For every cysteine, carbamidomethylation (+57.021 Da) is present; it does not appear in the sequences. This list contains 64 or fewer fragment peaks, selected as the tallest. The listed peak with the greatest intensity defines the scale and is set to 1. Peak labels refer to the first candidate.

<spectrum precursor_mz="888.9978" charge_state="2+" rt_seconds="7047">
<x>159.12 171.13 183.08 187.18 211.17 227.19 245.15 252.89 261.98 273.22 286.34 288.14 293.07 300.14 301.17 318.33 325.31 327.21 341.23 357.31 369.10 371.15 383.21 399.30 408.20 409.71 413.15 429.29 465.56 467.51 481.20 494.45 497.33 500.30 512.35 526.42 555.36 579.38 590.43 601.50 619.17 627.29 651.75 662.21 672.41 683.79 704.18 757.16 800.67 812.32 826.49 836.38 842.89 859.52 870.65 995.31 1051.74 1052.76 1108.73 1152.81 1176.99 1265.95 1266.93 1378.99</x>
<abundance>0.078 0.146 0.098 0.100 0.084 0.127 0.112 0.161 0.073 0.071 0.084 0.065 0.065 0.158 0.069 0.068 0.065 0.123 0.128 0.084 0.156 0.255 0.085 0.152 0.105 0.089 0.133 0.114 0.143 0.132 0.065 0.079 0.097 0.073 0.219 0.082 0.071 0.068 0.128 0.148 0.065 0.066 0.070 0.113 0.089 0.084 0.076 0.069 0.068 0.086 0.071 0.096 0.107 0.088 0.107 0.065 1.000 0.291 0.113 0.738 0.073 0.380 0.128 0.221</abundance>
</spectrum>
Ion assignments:
* 288.14 = y2
* 1051.74 = y9
* 526.42 = y9²⁺
* 1152.81 = y10
* 1265.95 = y11
* 1378.99 = y12
* 171.13 = b2
* 300.14 = b3
* 399.30 = b4
* 512.35 = b5
* 494.45 = b5-H2O
* 1052.76 = y9 isotope
* 1266.93 = y11 isotope
Top candidate: LGEVLLTPYGGLFELR - 0.90
Chemical formula: C84H133N19O23 | Mass error: -0.6 ppm | Share of listed intensity explained: 42% | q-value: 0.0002 | From protein: Ribosomal protein S2-related protein (DR_2241, Q9RS86)

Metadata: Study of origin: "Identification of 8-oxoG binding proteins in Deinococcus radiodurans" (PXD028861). Sample source (organism): Deinococcus radiodurans R1 = ATCC 13939 = DSM 20539. Sample conditions: strain: R1 (ATCC 13939); material: whole-cell lysate; genotype: wild type; treatment: 8-oxoG-modified RNA bait; medium: TGY; time: harvested at OD600 0.8; extract: RNA affinity pull-down eluate. Digestion: trypsin. Precursor fragmentation: HCD. Expect fragment mass errors of up to 0.5 m/z.